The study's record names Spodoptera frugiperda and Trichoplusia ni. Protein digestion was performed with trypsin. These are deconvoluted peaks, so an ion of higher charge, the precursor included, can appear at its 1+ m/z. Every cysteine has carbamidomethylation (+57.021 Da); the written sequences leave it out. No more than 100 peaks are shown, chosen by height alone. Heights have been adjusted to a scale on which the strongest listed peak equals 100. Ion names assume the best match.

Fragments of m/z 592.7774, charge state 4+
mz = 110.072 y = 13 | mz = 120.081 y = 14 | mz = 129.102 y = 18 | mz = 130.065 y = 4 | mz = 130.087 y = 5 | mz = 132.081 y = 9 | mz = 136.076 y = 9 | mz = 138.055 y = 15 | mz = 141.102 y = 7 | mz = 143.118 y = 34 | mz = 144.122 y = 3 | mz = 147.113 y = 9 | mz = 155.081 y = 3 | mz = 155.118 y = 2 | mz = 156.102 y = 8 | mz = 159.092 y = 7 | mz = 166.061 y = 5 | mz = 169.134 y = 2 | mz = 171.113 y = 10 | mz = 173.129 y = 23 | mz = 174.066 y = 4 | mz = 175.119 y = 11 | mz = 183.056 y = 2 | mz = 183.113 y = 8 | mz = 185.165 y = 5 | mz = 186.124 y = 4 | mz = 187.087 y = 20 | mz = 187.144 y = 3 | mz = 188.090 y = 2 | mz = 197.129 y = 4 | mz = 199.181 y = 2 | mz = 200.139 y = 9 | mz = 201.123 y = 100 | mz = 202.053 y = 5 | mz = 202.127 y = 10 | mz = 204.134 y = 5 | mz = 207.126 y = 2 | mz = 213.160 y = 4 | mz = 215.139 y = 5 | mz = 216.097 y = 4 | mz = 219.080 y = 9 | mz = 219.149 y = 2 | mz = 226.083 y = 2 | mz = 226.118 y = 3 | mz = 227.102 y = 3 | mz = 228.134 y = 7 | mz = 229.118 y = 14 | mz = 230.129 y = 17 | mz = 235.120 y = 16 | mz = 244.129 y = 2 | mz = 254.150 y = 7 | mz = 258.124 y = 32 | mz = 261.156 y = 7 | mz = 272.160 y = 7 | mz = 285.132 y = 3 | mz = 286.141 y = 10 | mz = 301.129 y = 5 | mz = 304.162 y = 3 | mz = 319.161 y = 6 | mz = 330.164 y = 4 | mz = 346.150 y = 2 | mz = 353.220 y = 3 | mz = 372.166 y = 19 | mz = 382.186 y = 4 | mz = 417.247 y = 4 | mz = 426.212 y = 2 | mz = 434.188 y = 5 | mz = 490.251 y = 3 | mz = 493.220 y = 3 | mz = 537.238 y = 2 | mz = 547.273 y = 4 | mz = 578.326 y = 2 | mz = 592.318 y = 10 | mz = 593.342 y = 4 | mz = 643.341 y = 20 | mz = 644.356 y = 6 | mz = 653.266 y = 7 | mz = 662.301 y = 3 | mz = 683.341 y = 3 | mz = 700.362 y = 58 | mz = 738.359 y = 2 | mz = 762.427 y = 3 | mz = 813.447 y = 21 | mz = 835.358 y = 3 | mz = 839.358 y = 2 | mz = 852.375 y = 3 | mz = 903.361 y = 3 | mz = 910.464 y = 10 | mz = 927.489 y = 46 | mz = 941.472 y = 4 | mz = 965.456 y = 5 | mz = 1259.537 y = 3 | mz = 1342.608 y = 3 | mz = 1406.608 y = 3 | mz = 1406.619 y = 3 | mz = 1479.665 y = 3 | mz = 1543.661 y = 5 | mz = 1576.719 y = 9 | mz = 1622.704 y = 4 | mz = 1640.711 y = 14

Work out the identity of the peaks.
110.072: Imm-H; 120.081: Imm-F; 129.102: y1-H2O; 130.087: y1-NH3; 147.113: y1; 187.087: y3-NH3++; 201.123: a2; 202.127: a2 iso1; 229.118: b2; 244.129: y2-NH3; 254.150: int(GIT-H2O); 261.156: y2; 272.160: int(GIT); 286.141: b3; 330.164: int(TVE); 382.186: int(PHF); 537.238: y4; 738.359: int(PHFLQD); 903.361: y7; 1259.537: y10; 1342.608: y11-CH4SO; 1406.608: y11; 1479.665: y12-CH4SO; 1543.661: y12; 1576.719: y13-CH4SO; 1622.704: y13-H2O; 1640.711: y13

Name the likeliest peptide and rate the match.
1. DIGITVEPHFLQDHNDM(ox)ENK (very strong)

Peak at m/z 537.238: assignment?
Peak m/z 537.238 -> y4: the last 4 residues (MENK), charge 1+.

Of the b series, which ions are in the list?
b2 and b3.

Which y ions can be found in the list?
y1, y2, y4, y7, y10, y11, y12 and y13.

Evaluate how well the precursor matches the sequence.
Calc. m/z 592.7773, error +0.2 ppm.